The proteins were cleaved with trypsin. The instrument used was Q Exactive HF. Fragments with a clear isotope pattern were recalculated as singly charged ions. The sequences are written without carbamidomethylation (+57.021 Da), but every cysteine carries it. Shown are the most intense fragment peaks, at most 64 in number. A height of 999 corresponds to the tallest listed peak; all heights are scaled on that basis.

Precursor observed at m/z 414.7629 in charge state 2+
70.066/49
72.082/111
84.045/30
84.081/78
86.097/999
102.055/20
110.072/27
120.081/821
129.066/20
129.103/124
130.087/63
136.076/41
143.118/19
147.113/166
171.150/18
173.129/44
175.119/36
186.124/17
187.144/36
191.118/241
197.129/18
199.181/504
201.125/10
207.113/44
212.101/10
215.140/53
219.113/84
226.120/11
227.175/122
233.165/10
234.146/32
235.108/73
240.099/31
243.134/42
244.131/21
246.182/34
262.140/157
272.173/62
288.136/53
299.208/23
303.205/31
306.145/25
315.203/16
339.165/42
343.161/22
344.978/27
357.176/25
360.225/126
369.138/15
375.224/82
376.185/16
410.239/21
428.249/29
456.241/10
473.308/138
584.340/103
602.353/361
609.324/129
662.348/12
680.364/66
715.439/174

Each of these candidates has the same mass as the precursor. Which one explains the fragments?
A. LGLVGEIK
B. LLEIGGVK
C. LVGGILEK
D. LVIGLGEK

The answer is B. For the b and y ions, the match counts are 2 for A, 8 for B, 2 for C and 2 for D.

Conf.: 99%
Fragment ions:
72.082	imm V
84.045	imm E-18
84.081	imm K-17
86.097	imm L/I
102.055	imm E
129.103	y1-18
130.087	y1-17
147.113	y1
199.181	a2
215.140	internal LE-28
227.175	b2
243.134	internal LE
246.182	y2
303.205	y3
357.176	internal EIGG
360.225	y4
473.308	y5
584.340	y6-18
602.353	y6
715.439	y7